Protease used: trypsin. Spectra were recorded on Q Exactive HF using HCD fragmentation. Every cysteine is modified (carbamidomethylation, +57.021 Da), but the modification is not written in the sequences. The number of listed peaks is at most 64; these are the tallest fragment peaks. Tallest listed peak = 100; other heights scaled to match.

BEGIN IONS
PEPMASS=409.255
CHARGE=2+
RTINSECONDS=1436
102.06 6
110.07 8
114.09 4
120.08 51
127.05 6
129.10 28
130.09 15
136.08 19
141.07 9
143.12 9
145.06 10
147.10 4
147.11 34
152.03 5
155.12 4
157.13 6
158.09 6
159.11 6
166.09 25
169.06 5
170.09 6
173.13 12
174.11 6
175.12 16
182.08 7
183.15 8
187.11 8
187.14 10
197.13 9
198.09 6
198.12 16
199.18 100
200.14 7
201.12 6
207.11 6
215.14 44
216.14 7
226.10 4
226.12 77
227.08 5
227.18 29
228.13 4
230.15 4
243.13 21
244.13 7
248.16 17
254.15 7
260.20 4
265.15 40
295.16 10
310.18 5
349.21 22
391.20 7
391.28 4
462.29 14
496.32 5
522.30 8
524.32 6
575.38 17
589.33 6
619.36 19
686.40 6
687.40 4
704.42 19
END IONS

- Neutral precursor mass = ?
  The m/z less the proton mass (1.00728), all multiplied by 2, is 816.495 Da.

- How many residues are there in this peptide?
  A total of 7 residues.

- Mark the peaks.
  147.11 is y1 +K, 248.16 is y2 +T, 349.21 is y3 +T, 462.29 is y4 +L, 575.38 is y5 +I, 704.42 is y6 +E, 243.13 is b2 +IE, 129.10 is y1-H2O, 130.09 is y1-NH3, 230.15 is y2-H2O, 686.40 is y6-H2O, 687.40 is y6-NH3, 215.14 is a2, 102.06 is E immonium

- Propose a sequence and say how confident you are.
  IEILTTK
Certainty: confident

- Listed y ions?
  y1, y2, y3, y4, y5 and y6.

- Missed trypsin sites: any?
  None present.

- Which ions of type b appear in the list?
  b2.

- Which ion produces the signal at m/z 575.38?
  Peak m/z 575.38 -> y5: the last 5 residues (ILTTK), charge 1+.